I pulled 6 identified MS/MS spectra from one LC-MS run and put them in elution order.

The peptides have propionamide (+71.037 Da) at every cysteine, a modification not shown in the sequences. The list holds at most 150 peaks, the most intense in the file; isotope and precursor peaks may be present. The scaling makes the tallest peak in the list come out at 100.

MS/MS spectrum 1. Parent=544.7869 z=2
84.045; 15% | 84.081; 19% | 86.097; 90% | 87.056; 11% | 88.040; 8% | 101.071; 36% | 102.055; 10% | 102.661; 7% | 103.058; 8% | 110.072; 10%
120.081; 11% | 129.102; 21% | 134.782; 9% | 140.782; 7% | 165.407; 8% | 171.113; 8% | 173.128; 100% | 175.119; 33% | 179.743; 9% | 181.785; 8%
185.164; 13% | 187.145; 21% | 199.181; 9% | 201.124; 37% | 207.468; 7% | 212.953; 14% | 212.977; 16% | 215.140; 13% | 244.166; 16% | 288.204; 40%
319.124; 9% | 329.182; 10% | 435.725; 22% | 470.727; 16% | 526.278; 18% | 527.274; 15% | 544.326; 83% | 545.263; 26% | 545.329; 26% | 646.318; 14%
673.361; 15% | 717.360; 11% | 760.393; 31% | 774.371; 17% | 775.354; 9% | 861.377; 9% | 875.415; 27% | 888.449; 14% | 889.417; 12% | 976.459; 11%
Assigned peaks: y1 +R at 175.119, y2 +L at 288.204, y6 at 673.361, y7 +S at 760.393, y8 +Q at 888.449, b2 +SL at 201.124, b3 +Q at 329.182, y8-H2O++ at 435.725, a2 at 173.128, immonium E-H2O at 84.045, immonium L/I at 86.097, immonium N at 87.056, immonium Q at 101.071, immonium E at 102.055
Candidate: SLQSENAALR
Assignment confidence: confident
Not ruled out: none
Chemical formula: C44H77N15O17
Precursor error: -2.7 ppm

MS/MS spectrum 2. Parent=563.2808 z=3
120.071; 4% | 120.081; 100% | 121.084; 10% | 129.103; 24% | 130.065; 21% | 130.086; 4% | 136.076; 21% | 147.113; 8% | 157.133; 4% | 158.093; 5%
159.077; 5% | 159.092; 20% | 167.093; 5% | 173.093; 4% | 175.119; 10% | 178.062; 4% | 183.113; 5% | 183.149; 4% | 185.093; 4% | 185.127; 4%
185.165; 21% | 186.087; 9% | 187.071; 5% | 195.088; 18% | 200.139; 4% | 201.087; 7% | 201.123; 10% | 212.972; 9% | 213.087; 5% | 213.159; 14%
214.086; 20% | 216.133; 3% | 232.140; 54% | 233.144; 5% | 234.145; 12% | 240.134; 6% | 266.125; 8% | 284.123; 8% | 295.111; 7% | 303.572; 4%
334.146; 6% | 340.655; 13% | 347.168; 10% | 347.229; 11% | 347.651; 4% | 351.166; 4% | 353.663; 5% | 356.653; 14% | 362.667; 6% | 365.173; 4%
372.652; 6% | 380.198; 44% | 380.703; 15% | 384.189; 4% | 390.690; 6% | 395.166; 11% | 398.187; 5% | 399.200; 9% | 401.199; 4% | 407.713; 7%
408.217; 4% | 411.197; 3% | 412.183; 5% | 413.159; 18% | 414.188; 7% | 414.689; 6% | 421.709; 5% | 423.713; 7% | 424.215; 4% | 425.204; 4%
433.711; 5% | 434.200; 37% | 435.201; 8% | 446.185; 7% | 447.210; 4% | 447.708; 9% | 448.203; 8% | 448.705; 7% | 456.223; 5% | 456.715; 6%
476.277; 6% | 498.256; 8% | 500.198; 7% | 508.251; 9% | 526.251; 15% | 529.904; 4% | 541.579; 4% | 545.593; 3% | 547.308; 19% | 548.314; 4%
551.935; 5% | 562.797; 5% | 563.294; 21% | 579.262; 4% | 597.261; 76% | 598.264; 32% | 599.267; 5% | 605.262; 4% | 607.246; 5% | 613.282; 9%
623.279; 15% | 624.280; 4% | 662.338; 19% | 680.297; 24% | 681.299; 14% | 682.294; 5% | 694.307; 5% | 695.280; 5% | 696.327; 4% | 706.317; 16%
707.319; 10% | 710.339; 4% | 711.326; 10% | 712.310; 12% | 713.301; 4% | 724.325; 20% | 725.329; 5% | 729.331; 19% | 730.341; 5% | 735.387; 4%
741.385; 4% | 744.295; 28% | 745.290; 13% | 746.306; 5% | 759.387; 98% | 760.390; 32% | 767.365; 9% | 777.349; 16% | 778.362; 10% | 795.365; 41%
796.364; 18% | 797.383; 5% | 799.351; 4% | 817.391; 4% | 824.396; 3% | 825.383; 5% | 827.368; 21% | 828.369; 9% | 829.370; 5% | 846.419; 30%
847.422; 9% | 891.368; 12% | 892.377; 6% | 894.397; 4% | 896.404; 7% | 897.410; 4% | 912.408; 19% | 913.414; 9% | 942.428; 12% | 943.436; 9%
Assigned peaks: y1 +K at 147.113, y2 +S at 234.145, y3 +I at 347.229, y5 +AE at 547.308, y6 +D at 662.338, y7 +P at 759.387, y7++ at 380.198, y8 +S at 846.419, y8++ at 423.713, b6 at 729.331, b6++ at 365.173, b7++ +L at 421.709, y1-H2O at 129.103, y1-NH3 at 130.086, y2-H2O at 216.133, b2-NH3 at 240.134, b2-H2O++ at 120.081, b4-H2O at 411.197, b4-NH3 at 412.183, b6-H2O at 711.326, b6-NH3 at 712.310, b6-NH3++ at 356.653, b7-NH3 at 825.383, b8-H2O++ at 456.223, b8-NH3++ at 456.715, internal PDA at 284.123, internal PDAEI at 526.251, internal PDAEIS at 613.282, immonium W at 159.092, y7++ 13C at 380.703, y8++ 13C at 424.215, y5 13C at 548.314, b6 13C at 730.341, y7 13C at 760.390, y8 13C at 847.422
Candidate: QKGDWNLSPDAEISK
Assignment confidence: confident
Not ruled out: none
Chemical formula: C73H114N20O26
Precursor error: -0.4 ppm
Probable co-eluting peptide: GHAELDTAFM(+15.99)YSDGR (3+), giving y1 at 175.119, b2 at 195.088, y2 at 232.140, b3 at 266.125, y3 at 347.168, b4 at 395.166, y4 at 434.200, b5 at 508.251, y5 at 597.261, b6 at 623.279, b7 at 724.325, y6 at 744.295, b8 at 795.365, y7 at 891.368, b9 at 942.428

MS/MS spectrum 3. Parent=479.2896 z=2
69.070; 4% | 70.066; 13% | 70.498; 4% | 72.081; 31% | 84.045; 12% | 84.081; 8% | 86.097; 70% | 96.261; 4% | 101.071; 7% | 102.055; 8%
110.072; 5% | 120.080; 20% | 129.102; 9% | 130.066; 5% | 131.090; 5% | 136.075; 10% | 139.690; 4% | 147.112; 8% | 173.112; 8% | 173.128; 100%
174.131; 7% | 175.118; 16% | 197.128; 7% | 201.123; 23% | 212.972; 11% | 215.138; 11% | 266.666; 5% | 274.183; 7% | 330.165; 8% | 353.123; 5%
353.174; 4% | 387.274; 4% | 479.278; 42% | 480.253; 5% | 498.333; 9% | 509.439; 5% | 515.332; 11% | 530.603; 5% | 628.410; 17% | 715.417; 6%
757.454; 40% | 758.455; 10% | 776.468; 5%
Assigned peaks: y1 +R at 175.118, y2 +V at 274.183, y3 +L at 387.274, y4 +Q at 515.332, y5 +L at 628.410, y6 +E at 757.454, b2 +SI at 201.123, b3 +E at 330.165, a2 at 173.128, immonium V at 72.081, immonium E-H2O at 84.045, immonium L/I at 86.097, immonium Q at 101.071, immonium E at 102.055, a2 13C at 174.131, y6 13C at 758.455
Candidate: SIELQLVR
Assignment confidence: confident
Not ruled out: none
Chemical formula: C42H76N12O13
Precursor error: -0.9 ppm

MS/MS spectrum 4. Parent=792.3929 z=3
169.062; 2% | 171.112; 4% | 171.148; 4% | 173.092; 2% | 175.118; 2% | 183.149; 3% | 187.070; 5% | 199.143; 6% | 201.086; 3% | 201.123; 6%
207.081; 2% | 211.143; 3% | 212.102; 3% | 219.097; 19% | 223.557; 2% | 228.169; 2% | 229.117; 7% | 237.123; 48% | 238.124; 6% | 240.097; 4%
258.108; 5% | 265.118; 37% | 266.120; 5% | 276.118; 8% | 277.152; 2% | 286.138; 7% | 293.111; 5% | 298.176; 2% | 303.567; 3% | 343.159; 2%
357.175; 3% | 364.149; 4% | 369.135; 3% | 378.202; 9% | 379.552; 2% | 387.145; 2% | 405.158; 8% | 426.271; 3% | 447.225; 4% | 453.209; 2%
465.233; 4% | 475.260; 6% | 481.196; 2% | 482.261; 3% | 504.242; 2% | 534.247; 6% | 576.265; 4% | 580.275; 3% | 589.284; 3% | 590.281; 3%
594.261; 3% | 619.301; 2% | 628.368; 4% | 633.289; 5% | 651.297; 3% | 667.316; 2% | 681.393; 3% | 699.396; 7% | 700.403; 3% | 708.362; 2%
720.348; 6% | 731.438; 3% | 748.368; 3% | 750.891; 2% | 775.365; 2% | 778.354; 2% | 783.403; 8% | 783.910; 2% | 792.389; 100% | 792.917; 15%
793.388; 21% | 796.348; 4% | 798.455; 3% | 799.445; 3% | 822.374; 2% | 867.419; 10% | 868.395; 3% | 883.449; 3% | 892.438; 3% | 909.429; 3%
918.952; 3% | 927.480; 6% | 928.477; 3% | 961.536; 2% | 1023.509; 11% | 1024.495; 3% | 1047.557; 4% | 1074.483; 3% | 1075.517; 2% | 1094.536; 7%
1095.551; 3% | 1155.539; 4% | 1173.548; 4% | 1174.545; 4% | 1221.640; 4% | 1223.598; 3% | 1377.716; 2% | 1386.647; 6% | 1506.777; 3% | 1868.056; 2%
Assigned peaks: y2 +AE at 219.097, y3 +G at 276.118, y4 +E at 405.158, b2 +TY at 265.118, b3 +L at 378.202, b4 +S at 465.233, b6 +EG at 651.297, b9 +PYY at 1074.483, b10 +V at 1173.548, y2-H2O at 201.086, y3-H2O at 258.108, y4-H2O at 387.145, b4-H2O at 447.225, b5-H2O at 576.265, b6-H2O at 633.289, b10-H2O at 1155.539, b16-NH3++ at 892.438, b17-H2O++ at 927.480, a2 at 237.123, parent+++ at 792.389, internal EG-H2O at 169.062, internal AV at 171.112, internal TA at 173.092, internal PI-CO at 183.149, internal EG at 187.070, internal LS at 201.123, internal PI at 211.143, internal VK at 228.169, internal VE at 229.117, internal YL at 277.152, internal VEG at 286.138, internal PIS at 298.176, internal AVEG at 357.175, internal KPIS at 426.271, a2 13C at 238.124, b2 13C at 266.120, b10 13C at 1174.545
Candidate: TYLSEGPYYVKPISTTAVEGAE
Assignment confidence: probable
Not ruled out: none
Chemical formula: C108H163N23O37
Precursor error: -0.5 ppm
Probable co-eluting peptide: VVYEAGVFSVSAGDGK (2+), giving b2 at 199.143, y6 at 534.247, y8 at 720.348, y9 at 867.419, y11 at 1023.509, y14 at 1386.647

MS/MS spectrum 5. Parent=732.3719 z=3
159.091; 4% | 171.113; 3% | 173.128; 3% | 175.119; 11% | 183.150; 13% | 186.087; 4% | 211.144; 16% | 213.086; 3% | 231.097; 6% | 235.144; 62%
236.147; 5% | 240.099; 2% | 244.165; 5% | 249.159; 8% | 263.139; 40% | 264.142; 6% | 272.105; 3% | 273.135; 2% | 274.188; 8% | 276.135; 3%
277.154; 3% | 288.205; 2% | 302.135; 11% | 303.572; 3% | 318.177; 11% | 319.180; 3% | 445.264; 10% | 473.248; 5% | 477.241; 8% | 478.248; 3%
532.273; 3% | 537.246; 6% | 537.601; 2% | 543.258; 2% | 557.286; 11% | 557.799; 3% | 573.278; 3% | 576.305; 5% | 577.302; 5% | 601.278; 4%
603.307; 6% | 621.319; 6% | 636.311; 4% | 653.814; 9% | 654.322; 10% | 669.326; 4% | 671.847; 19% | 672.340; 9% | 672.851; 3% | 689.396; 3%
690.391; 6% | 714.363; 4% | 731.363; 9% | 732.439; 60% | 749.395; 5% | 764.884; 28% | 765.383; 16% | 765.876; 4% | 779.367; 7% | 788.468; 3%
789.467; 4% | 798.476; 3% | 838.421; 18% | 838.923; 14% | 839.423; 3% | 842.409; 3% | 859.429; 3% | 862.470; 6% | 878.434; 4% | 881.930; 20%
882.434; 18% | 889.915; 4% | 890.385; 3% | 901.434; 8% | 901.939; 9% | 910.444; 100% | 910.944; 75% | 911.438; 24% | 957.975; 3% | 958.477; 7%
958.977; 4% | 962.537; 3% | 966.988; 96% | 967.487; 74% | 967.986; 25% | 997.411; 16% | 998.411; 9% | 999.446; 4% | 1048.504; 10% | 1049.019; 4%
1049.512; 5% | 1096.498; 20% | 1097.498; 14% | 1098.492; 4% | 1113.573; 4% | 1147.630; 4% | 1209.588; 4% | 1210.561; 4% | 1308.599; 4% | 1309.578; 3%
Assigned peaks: y1 +R at 175.119, y3 +NR at 445.264, y9 at 1113.573, y9++ at 557.286, y10++ +Q at 621.319, y11++ +T at 671.847, y12++ +W at 764.884, y13++ +F at 838.421, y14++ +S at 881.930, y15++ +G at 910.444, y16++ +I at 966.988, y17++ +Y at 1048.504, b2 +VY at 263.139, y4-NH3 at 543.258, y15-H2O++ at 901.434, y15-NH3++ at 901.939, y16-H2O++ at 957.975, y16-NH3++ at 958.477, a2 at 235.144, internal IG at 171.113, internal PL-CO at 183.150, internal PL at 211.144, internal YI-CO at 249.159, internal YI at 277.154, immonium W at 159.091, a2 13C at 236.147, b2 13C at 264.142, y12++ 13C at 765.383, y13++ 13C at 838.923, y13++ 13C2 at 839.423, y14++ 13C at 882.434, y15++ 13C at 910.944, y15++ 13C2 at 911.438, y16-NH3++ 13C at 958.977, y16++ 13C at 967.487, y16++ 13C2 at 967.986
Candidate: VYIGSFWTQPLQNTDNRR
Assignment confidence: confident
Not ruled out: none
Chemical formula: C98H147N29O29
Precursor error: +0.9 ppm

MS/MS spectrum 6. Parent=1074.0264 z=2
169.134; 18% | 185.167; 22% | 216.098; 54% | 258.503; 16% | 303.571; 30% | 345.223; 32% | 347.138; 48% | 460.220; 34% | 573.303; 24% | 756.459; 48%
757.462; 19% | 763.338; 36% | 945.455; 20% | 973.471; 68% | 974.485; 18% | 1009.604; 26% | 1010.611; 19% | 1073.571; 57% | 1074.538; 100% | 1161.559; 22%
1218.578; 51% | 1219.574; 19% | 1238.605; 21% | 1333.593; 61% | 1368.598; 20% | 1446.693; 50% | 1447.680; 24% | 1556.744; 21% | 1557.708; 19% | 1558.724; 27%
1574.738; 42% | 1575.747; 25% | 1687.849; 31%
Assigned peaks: y3 +IGR at 345.223, y6 +CED at 763.338, y8 +PI at 973.471, y10 +ST at 1161.559, y11 +G at 1218.578, y12 +D at 1333.593, y13 +L at 1446.693, y14 +Q at 1574.738, y15 +L at 1687.849, b2 +TN at 216.098, b3 +M at 347.138, b4 +L at 460.220, b5 +L at 573.303, y14-H2O at 1556.744, y14-NH3 at 1557.708, y11 13C at 1219.574, y14-NH3 13C at 1558.724, y14 13C at 1575.747
Candidate: TNMLLQLDGSTPICEDIGR
Assignment confidence: confident
Not ruled out: none
Chemical formula: C89H151N25O32S2
Precursor error: -0.7 ppm

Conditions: The sample derives from Bos taurus. The proteins were cleaved with trypsin. Source instrument: Q Exactive HF.